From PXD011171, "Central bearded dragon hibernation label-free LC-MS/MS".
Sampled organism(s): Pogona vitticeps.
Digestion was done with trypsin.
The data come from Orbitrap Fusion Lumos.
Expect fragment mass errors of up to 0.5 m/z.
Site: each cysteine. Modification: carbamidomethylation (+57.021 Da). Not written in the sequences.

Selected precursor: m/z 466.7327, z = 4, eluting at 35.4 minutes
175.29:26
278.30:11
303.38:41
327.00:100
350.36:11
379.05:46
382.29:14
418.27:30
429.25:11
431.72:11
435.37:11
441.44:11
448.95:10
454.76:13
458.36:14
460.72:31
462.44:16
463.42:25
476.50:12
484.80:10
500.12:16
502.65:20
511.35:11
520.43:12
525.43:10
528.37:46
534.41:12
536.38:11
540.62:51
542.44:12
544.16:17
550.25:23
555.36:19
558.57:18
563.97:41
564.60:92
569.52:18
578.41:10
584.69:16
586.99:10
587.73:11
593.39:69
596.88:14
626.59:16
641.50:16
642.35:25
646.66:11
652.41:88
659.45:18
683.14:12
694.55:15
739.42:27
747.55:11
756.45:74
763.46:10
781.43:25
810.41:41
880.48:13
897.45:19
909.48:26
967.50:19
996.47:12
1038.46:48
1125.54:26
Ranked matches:
  SSANYRAYAVEPHDKR (99%)
Formula: C80H122N26O26; Theoretical neutral mass: 1862.9024 Da; Mass error: -0.4 ppm; Matched intensity: 36%; Cleavages seen: 10 of 15; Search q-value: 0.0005; Source protein: Troponin I, cardiac muscle (TNNI3, A0ABM5EI20); Precursor neutral mass: 1862.902 Da; Order not shown by the fragments: S1-A3, Y5-R6, A7-Y8, K15-R16
Fragment annotation: 278.30 [y_4^2], 303.38 [y_2], 327.00 [y_5^2], 418.27 [y_3], 462.44 [parent-18^4], 476.50 [y_8^2], 502.65 [y_12^3], 540.62 [y_13^3], 542.44 [b_10^2], 555.36 [y_4], 563.97 [y_14^3 or b_15^3], 593.39 [y_10^2], 652.41 [y_5], 763.46 [y_6-18], 781.43 [y_6], 880.48 [y_7]